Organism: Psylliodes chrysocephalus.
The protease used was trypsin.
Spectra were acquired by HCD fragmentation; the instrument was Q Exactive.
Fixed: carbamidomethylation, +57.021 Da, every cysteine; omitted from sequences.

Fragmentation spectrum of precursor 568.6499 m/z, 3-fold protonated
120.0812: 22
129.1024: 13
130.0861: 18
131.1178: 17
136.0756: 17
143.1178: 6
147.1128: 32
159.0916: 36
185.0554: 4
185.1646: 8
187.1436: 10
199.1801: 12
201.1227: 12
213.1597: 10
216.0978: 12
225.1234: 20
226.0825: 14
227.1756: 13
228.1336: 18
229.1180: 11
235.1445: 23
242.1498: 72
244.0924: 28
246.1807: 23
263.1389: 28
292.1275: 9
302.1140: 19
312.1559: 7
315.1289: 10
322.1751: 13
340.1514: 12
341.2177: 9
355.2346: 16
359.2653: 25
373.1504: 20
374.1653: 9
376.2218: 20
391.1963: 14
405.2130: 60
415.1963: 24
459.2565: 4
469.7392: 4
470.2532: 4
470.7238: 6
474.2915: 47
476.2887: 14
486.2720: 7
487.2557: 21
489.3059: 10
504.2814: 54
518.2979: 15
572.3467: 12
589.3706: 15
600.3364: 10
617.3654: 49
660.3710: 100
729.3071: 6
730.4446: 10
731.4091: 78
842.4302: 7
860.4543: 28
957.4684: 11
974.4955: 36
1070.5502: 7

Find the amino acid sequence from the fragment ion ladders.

The precursor appears at m/z 568.6499 with charge 3+; its neutral mass is 1702.928 Da.

The y ladder begins at 19.018 (water plus a proton) and is read from the C-terminus:
y1 147.1128: +128.0950 = K
y2 246.1807: +99.0679 = V
y3 359.2653: +113.0846 = L/I
y4 474.2915: +115.0262 = D
y5 660.3710: +186.0795 = W
y6 731.4091: +71.0381 = A
y7 860.4543: +129.0452 = E
y8 974.4955: +114.0412 = N
What is left from the last y ion to MH+: 729.44 = a stretch that the mass alone does not identify

Beginning at a proton (1.007), read the b ions from the N-terminus:
b2 242.1498: +241.1425 = a gap consistent with L/I + Q
b3 405.2130: +163.0632 = Y
b4 504.2814: +99.0684 = V
b5 617.3654: +113.0840 = L/I
b6 730.4446: +113.0792 = L/I

Combined: [241.1425 Da]YVLLNEAWDLVK. These steps give only the mass of each gap. L = Leu or Ile.

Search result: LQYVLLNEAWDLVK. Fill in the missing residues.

241.1425 = LQ (calculated 241.143)
Calculated mass 1702.929 Da; observed 1702.928 Da.

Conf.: secure, 99%
Ions assigned: 147.1128 (y1 +K), 246.1807 (y2 +V), 359.2653 (y3 +L), 474.2915 (y4 +D), 660.3710 (y5 +W), 731.4091 (y6 +A), 860.4543 (y7 +E), 974.4955 (y8 +N), 242.1498 (b2 +LQ), 405.2130 (b3 +Y), 504.2814 (b4 +V), 617.3654 (b5 +L), 730.4446 (b6 +L), 129.1024 (y1-H2O), 130.0861 (y1-NH3), 322.1751 (y5-NH3^2), 957.4684 (y8-NH3), 1070.5502 (y9-NH3), 225.1234 (b2-NH3), 486.2720 (b4-H2O), 487.2557 (b4-NH3), 600.3364 (b5-NH3), 476.2887 (a4), 589.3706 (a5), 185.1646 (internal-VL-CO), 199.1801 (internal-LL-CO), 201.1227 (internal-DL-CO), 213.1597 (internal-VL), 216.0978 (internal-NE-CO), 226.0825 (internal-NE-H2O), 227.1756 (internal-LL), 228.1336 (internal-LN), 229.1180 (internal-DL), 235.1445 (internal-YV-CO), 244.0924 (internal-NE), 263.1389 (internal-YV), 292.1275 (internal-QY), 302.1140 (internal-WD), 315.1289 (internal-NEA), 341.2177 (internal-LLN), 373.1504 (internal-AWD), 376.2218 (internal-YVL), 391.1963 (internal-QYV), 415.1963 (internal-WDL), 489.3059 (internal-YVLL), 136.0756 (Y immonium), 159.0916 (W immonium)